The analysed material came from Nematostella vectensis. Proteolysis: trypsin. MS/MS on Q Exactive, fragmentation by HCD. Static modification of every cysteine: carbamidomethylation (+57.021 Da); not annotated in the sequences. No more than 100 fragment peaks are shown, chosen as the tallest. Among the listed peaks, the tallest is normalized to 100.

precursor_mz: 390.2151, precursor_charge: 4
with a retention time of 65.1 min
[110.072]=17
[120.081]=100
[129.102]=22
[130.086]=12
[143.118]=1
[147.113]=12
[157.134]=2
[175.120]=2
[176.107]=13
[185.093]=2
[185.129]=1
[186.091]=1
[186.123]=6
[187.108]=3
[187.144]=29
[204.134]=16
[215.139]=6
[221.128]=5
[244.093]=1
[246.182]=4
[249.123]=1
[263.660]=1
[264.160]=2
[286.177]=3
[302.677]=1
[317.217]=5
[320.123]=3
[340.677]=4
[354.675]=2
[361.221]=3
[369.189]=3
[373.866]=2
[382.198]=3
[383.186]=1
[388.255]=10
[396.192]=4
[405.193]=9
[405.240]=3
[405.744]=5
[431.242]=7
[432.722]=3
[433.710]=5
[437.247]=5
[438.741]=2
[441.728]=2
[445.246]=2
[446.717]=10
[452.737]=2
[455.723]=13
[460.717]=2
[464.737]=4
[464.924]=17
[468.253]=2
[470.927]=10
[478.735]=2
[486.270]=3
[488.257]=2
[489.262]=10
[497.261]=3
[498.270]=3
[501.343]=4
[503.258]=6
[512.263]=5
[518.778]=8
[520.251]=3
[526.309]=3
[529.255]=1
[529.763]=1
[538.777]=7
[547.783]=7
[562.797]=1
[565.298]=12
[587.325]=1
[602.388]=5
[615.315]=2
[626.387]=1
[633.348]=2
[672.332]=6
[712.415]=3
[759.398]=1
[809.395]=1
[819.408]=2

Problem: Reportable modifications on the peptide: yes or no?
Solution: Nope.

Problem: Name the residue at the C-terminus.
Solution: Residue: lysine (K).

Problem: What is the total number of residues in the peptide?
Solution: A total of 14 residues.

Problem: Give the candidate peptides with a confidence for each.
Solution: FTLRDEGHTIAIGK (prob. 0.99)

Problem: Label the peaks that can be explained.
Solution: 110.07 Imm-H | 120.08 Imm-F | 129.10 y1-H2O | 130.09 y1-NH3 | 147.11 y1 | 157.13 int IA-CO | 185.13 int IA | 186.12 y2-H2O | 187.11 y2-NH3 | 187.14 int TL-CO | 204.13 y2 | 215.14 int TL | 221.13 a2 | 249.12 b2 | 286.18 int TIA | 317.22 y3 | 361.22 y7-H2O^2 | 388.26 y4 | 437.25 y12^3 | 470.93 y13^3 | 478.74 b8^2 | 486.27 int TLRD | 501.34 y5 | 512.26 y10-NH3^2 | 520.25 b9-H2O^2 | 529.26 b9^2 | 602.39 y6 | 615.32 b5-H2O | 819.41 b7

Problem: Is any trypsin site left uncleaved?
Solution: Number missed: 1, directly after R4.

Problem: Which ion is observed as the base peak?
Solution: m/z 120.081: Imm-F, the immonium ion of phenylalanine.

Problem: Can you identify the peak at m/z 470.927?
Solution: The ion y13^3 accounts for m/z 470.927: the last 13 residues (TLRDEGHTIAIGK), charge 3+.